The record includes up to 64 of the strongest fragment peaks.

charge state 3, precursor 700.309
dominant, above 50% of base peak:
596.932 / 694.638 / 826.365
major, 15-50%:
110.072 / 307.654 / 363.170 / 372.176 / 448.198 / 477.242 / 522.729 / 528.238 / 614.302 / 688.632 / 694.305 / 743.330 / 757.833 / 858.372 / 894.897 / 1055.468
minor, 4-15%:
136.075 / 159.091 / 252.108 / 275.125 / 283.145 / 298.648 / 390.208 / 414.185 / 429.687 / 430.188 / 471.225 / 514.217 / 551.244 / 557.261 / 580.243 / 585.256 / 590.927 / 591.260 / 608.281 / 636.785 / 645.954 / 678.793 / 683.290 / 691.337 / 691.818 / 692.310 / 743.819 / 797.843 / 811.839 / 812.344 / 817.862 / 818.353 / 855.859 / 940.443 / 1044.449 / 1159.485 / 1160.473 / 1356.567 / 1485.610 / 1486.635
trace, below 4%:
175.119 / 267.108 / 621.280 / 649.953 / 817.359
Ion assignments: y1 +R (175.119); y4 +SAG (390.208); y5 +S (477.242); y6 +H (614.302); y6 2+ (307.654); y7 2+ +E (372.176); y8 +D (858.372); y8 2+ (429.687); y9 +W (1044.449); y9 2+ (522.729); y10 +D (1159.485); y10 2+ (580.243); y11 2+ +L (636.785); y13 2+ +NQ (757.833); y14 2+ +H (826.365); y14 3+ (551.244); y15 2+ +H (894.897); y15 3+ (596.932); y16 3+ +F (645.954); b3 +YFH (448.198); b4 +H (585.256); b6 2+ +NQ (414.185); b7 +L (940.443); b8 +D (1055.468); b8 2+ (528.238); b9 2+ +W (621.280); b10 +D (1356.567); b10 2+ (678.793); b11 +E (1485.610); b12 2+ +H (811.839); y6-H2O 2+ (298.648); y7-H2O 2+ (363.170); y9-NH3 2+ (514.217); y12-H2O 2+ (691.818); y14-H2O 2+ (817.359); y14-NH3 2+ (817.862); b3-H2O (430.188); a2 (283.145); a4 (557.261); precursor-H2O 3+ (694.305); precursor-NH3 3+ (694.638); int HN (252.108); int EH (267.108); int HH (275.125); Imm-H (110.072); Imm-Y (136.075); Imm-W (159.091); b12 2+ 13C (812.344)
Rank 1: YFHHNQLDWDEHSSAGR (prob. 0.99)
Monoisotopic mass: 2097.9041 Da
Explained intensity: 87%
Bond coverage: 13 of 16
Residues whose order the peaks leave open: N5-Q6, S14-G16

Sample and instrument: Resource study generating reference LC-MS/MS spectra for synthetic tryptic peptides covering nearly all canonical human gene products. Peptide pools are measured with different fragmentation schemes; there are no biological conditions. The sample: run type: standard. Tandem mass spectra were obtained by HCD. Source: synthetic peptides.